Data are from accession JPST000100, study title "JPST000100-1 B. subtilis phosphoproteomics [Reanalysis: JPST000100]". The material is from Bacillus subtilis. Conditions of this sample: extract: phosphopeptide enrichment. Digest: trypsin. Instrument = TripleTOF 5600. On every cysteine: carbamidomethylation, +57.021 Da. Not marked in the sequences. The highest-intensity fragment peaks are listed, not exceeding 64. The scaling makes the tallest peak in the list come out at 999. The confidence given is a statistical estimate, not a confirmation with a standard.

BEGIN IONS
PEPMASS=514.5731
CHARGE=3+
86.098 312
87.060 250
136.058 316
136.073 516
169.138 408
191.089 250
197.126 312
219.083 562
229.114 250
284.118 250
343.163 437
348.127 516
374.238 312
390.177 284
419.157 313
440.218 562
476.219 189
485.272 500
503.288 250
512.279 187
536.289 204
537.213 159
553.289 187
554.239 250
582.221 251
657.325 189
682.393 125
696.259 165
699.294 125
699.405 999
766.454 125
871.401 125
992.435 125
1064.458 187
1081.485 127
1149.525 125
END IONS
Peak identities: imm. L/I 86.10, imm. Y 136.07, a2 191.09, b2 219.08, internal VEN 343.16, b3 348.13, y3 374.24, b4 419.16, y4-H2O 485.27, y4 503.29, b5 582.22, b6 696.26, y6 699.41
Peptide: M(ox)AEAYNM(ox)PVENIK, 0.99
PTMs: oxidation on M1 and oxidation on M7 | Monoisotopic mass: 1540.6902 Da | Explained intensity: 52% | Backbone bonds with an ion: 8 of 12 | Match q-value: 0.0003 | Organism: Bacillus subtilis | Precursor neutral mass: 1540.697 Da | Order not shown by the fragments: M1-A2, P8-V9, N11-K13